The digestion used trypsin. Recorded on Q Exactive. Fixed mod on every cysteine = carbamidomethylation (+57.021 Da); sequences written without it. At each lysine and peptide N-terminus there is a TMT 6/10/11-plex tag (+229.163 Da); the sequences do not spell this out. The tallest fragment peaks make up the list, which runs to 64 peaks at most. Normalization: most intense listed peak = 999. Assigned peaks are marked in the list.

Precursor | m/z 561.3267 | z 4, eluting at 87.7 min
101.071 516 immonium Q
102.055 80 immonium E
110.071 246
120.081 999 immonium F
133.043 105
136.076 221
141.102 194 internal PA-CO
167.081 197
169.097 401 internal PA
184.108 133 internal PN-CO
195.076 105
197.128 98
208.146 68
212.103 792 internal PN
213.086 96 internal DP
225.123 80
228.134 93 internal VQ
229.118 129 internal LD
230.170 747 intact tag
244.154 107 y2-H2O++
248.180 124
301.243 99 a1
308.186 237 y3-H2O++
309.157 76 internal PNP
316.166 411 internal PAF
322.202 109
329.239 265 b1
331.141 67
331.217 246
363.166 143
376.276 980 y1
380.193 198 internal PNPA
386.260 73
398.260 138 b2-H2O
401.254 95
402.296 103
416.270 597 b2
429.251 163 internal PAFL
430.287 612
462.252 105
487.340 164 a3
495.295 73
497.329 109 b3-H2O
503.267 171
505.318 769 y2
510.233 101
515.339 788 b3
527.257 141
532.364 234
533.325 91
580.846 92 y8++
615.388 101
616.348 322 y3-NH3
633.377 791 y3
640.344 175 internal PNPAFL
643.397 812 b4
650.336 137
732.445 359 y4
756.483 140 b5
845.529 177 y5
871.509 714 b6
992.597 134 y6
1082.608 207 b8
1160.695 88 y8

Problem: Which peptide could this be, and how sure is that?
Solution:
* VSVQLDPNPAFLVQEK, 0.99